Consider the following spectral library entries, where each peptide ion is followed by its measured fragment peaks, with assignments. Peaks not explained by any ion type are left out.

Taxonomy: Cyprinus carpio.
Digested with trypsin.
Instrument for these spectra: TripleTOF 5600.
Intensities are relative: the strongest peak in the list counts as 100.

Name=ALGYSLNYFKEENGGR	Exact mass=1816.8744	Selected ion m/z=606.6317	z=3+
#ProductMz,relative abundance,Annotation
120.079,54,immonium F
136.076,35,immonium Y
157.133,38,a2
175.120,16,y1
242.150,12,b3
661.280,18,y6
707.348,25,y12++
788.871,18,y13++
789.383,29,y7
817.382,100,y14++
936.453,44,y8
1011.494,11,b9-H2O
1099.495,22,y9
1213.553,38,y10
Estimated confidence: 99%

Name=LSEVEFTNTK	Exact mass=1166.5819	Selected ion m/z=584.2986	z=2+
#ProductMz,relative abundance,Annotation
120.079,6,immonium F
129.102,10,y1-H2O
173.127,14,a2
201.123,23,b2
248.165,12,y2
312.153,29,b3-H2O
330.168,22,b3
345.178,15,y3-NH3
362.208,23,y3
376.189,8,internal VEF
378.167,10,internal EFT
463.250,38,y4
610.319,71,y5
721.355,29,y6-H2O
739.362,100,y6
821.414,8,y7-NH3
838.437,71,y7
949.471,15,y8-H2O
1036.509,14,y9-H2O
1054.504,90,y9
Estimated confidence: 99%

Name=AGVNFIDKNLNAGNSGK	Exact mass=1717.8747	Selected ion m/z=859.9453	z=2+
#ProductMz,relative abundance,Annotation
204.130,18,y2
291.164,28,y3
325.152,18,b4-NH3
444.225,36,y5-H2O
462.222,54,y5
471.246,18,b9-H2O++
489.239,18,b5
533.264,54,y6
647.323,45,y7
699.347,28,b7-H2O
760.381,36,y8
851.410,18,precursor-NH3++
874.427,27,y9
959.505,36,b9
985.487,18,y10-NH3
1002.529,72,y10
1117.551,72,y11
1230.654,100,y12
1360.703,9,y13-NH3
1377.678,9,y13
1515.769,18,b15
Estimated confidence: 99%